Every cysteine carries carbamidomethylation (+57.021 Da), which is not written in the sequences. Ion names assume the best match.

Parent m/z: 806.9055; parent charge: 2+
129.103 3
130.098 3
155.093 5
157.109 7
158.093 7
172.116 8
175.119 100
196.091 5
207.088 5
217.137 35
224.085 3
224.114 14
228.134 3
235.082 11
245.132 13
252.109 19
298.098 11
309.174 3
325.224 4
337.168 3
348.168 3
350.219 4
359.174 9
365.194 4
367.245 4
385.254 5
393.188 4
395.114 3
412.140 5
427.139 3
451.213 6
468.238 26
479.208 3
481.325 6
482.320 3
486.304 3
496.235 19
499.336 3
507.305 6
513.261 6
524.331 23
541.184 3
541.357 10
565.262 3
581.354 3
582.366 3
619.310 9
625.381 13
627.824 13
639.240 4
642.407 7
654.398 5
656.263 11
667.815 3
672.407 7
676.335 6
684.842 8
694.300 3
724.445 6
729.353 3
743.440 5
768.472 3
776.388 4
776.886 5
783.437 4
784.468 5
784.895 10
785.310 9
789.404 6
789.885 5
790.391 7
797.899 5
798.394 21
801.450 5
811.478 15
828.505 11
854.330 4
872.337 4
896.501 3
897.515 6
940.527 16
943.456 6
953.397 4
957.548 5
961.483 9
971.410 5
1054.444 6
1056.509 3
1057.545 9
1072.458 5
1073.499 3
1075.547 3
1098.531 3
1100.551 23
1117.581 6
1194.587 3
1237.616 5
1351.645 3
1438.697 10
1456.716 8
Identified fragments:
ion	m/z
y1 +R	175.119
y4 +PLR	541.357
y5 +T	642.407
y7 +SV	828.505
y8 +E	957.548
y9 +C	1117.581
y10(2+) +H	627.824
y11(2+) +N	684.842
b2 +ML	245.132
b3 +N	359.174
b4 +H	496.235
b5 +C	656.263
b6 +E	785.310
b7 +S	872.337
b8 +V	971.410
b9 +T	1072.458
b12 +PLR	1438.697
y1-H2O	157.109
y1-NH3	158.093
y4-NH3	524.331
y5-NH3	625.381
y6-NH3	724.445
y7-NH3	811.478
y8-NH3	940.527
y9-NH3	1100.551
y10-NH3	1237.616
y10-NH3(2+)	619.310
y11-NH3	1351.645
y11-NH3(2+)	676.335
b4-NH3	479.208
b5-NH3	639.240
b7-H2O	854.330
b8-H2O	953.397
b9-H2O	1054.444
a2	217.137
a4	468.238
prec-H2O(2+)	797.899
prec-NH3(2+)	798.394
internal-NH-CO	224.114
internal-LN	228.134
internal-NH	252.109
internal-HC	298.098
internal-LNH	365.194
internal-PLR	367.245
internal-NHC	412.140
internal-HCE	427.139
internal-NHCE	541.184
Proposed sequence: MLNHCESVTPLRR [0.99]
Elemental formula: C66H113N23O20S2
Precursor mass error: -0.6 ppm
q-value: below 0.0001
Organism: Proteus mirabilis
Order taken from the database: M1-L2, P10-R12

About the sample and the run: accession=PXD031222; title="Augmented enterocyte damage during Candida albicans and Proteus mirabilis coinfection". The study's record names Candida albicans and Proteus mirabilis HI4320. Experimental condition: strain: HI4320; medium: KBM cell culture medium; treatment: none (unconditioned medium); time: 5 h. Cleaved with trypsin. Instrument of acquisition: Q Exactive HF.